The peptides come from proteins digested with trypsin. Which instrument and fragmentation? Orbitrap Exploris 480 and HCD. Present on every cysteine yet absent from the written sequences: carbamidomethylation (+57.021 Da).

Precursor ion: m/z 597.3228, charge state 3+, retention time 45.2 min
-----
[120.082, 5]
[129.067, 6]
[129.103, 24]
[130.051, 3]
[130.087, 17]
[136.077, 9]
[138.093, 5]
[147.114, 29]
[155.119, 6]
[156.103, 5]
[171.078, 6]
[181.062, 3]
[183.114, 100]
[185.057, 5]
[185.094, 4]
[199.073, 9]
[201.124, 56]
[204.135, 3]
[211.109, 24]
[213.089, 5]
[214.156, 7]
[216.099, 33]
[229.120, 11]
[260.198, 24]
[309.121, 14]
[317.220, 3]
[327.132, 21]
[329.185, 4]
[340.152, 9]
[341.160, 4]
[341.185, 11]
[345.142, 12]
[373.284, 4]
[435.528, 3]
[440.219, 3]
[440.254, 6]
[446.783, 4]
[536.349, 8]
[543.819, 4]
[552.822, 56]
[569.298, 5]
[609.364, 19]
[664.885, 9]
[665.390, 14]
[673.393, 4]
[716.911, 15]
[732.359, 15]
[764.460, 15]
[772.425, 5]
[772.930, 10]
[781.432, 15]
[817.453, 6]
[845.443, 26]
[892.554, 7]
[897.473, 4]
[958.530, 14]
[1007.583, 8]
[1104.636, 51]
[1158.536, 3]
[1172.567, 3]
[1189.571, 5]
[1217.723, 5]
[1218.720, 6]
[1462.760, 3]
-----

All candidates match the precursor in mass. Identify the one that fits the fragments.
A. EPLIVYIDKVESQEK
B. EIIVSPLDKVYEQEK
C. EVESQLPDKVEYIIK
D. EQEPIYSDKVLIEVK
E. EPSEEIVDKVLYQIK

C, sequence EVESQLPDKVEYIIK. The matched b and y ions number 1 for A, 1 for B, 17 for C, 2 for D and 2 for E.

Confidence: 99%
Labelled peaks: 129.103 (y1-H2O) | 130.087 (y1-NH3) | 136.077 (imm Y) | 147.114 (y1) | 185.094 (int. PD-CO) | 201.124 (a2) | 211.109 (b2-H2O) | 213.089 (int. PD) | 216.099 (int. SQ) | 229.120 (b2) | 260.198 (y2) | 327.132 (int. ESQ-H2O) | 329.185 (int. SQL) | 340.152 (b3-H2O) | 341.185 (int. PDK) | 345.142 (int. ESQ) | 373.284 (y3) | 440.254 (int. PDKV) | 446.783 (y7 2+) | 536.349 (y4) | 543.819 (y9-H2O 2+) | 552.822 (y9 2+) | 569.298 (int. PDKVE) | 609.364 (y10 2+) | 664.885 (y11-NH3 2+) | 665.390 (y5) | 673.393 (y11 2+) | 716.911 (y12 2+) | 732.359 (int. PDKVEY) | 764.460 (y6) | 772.425 (y13-H2O 2+) | 781.432 (y13 2+) | 892.554 (y7) | 1007.583 (y8) | 1104.636 (y9) | 1217.723 (y10) | 1218.720 (y10 M+1)